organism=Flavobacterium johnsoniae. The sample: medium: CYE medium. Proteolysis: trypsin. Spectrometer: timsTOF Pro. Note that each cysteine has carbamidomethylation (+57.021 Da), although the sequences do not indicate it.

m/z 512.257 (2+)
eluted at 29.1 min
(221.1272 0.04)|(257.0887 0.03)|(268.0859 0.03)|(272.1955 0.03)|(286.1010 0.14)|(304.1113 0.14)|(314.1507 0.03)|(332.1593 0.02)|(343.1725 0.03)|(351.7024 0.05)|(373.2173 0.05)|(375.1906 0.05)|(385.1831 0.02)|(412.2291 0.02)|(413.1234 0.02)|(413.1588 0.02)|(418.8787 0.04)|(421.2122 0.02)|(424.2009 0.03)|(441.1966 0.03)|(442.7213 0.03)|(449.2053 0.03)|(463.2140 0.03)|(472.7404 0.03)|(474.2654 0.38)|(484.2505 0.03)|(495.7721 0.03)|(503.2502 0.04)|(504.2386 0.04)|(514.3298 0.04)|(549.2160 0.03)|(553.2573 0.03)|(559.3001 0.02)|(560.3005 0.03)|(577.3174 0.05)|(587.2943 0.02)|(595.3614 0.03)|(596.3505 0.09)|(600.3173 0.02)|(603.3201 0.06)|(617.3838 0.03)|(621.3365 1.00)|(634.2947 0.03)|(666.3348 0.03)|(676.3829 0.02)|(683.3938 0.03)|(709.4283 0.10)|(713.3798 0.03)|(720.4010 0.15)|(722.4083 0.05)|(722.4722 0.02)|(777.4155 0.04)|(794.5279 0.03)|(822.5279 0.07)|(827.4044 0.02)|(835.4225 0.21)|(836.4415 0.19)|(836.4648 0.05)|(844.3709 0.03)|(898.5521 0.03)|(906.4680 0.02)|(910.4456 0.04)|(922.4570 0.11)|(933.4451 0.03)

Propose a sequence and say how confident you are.
TSDVFTTPR
Confidence: 99%
Alternative assignments: n/a

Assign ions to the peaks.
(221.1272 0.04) [unassigned]|(257.0887 0.03) [unassigned]|(268.0859 0.03) [unassigned]|(272.1955 0.03) [unassigned]|(286.1010 0.14) [b3-H2O+]|(304.1113 0.14) [b3+]|(314.1507 0.03) [unassigned]|(332.1593 0.02) [unassigned]|(343.1725 0.03) [unassigned]|(351.7024 0.05) [y6-H2O++]|(373.2173 0.05) [y3+]|(375.1906 0.05) [unassigned]|(385.1831 0.02) [unassigned]|(412.2291 0.02) [unassigned]|(413.1234 0.02) [unassigned]|(413.1588 0.02) [unassigned]|(418.8787 0.04) [unassigned]|(421.2122 0.02) [unassigned]|(424.2009 0.03) [unassigned]|(441.1966 0.03) [unassigned]|(442.7213 0.03) [unassigned]|(449.2053 0.03) [unassigned]|(463.2140 0.03) [int DVFT]|(472.7404 0.03) [unassigned]|(474.2654 0.38) [y4+]|(484.2505 0.03) [unassigned]|(495.7721 0.03) [unassigned]|(503.2502 0.04) [parent-H2O++]|(504.2386 0.04) [unassigned]|(514.3298 0.04) [unassigned]|(549.2160 0.03) [unassigned]|(553.2573 0.03) [unassigned]|(559.3001 0.02) [unassigned]|(560.3005 0.03) [unassigned]|(577.3174 0.05) [unassigned]|(587.2943 0.02) [unassigned]|(595.3614 0.03) [unassigned]|(596.3505 0.09) [unassigned]|(600.3173 0.02) [unassigned]|(603.3201 0.06) [y5-H2O+]|(617.3838 0.03) [unassigned]|(621.3365 1.00) [y5+]|(634.2947 0.03) [unassigned]|(666.3348 0.03) [unassigned]|(676.3829 0.02) [unassigned]|(683.3938 0.03) [unassigned]|(709.4283 0.10) [unassigned]|(713.3798 0.03) [unassigned]|(720.4010 0.15) [y6+]|(722.4083 0.05) [unassigned]|(722.4722 0.02) [unassigned]|(777.4155 0.04) [unassigned]|(794.5279 0.03) [unassigned]|(822.5279 0.07) [unassigned]|(827.4044 0.02) [unassigned]|(835.4225 0.21) [y7+]|(836.4415 0.19) [unassigned]|(836.4648 0.05) [unassigned]|(844.3709 0.03) [unassigned]|(898.5521 0.03) [unassigned]|(906.4680 0.02) [unassigned]|(910.4456 0.04) [unassigned]|(922.4570 0.11) [y8+]|(933.4451 0.03) [unassigned]

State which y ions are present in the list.
y3, y4, y5, y6, y7 and y8.

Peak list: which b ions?
b3.